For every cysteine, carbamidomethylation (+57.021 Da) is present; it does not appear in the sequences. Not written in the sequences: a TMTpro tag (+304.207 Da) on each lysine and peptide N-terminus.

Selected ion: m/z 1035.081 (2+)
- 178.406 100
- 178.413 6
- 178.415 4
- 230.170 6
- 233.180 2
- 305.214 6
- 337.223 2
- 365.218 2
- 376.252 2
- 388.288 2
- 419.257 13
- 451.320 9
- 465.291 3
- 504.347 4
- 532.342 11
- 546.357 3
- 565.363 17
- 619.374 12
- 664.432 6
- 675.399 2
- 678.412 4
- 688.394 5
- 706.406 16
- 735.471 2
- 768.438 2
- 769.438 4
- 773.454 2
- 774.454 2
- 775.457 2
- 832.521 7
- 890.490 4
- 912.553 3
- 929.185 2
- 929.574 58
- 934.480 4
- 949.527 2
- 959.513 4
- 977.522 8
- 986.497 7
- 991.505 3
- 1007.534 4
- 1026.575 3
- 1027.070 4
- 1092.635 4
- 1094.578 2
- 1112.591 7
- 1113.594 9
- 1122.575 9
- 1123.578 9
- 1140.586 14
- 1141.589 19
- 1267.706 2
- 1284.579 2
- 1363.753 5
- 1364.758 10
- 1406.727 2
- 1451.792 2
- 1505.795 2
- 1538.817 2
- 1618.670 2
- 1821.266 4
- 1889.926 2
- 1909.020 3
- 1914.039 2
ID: NLSSPSSYPPAVNK
Assignment confidence: 0.99
Modifications: only the fixed ones
Elemental formula: C80[13C]14H151N19[15N]4O28
Intensity explained: 57%
Species: Homo sapiens
Observed mass: 2068.147 Da
Peak labels: whole tag at 305.214, internal PPAV at 365.218, b1 at 419.257, y1 at 451.320, a2 at 504.347, b2 at 532.342, y2 at 565.363, b3 at 619.374, y3 at 664.432, a4 at 678.412, b4-H2O at 688.394, b4 at 706.406, y4 at 735.471, y5 at 832.521, b6 at 890.490, y6-NH3 at 912.553, y6 at 929.574, a7 at 949.527, b7-H2O at 959.513, b7 at 977.522, precursor-NH3++ at 1026.575, precursor-NH3++ isotope at 1027.070, y7 at 1092.635, a8 at 1112.591, a8 isotope at 1113.594, b8-H2O at 1122.575, b8-H2O isotope at 1123.578, b8 at 1140.586, b8 isotope at 1141.589, y10 at 1363.753

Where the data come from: This one is from Homo sapiens. The protease used was trypsin. Fragmentation by HCD; spectra measured on Orbitrap Fusion Lumos.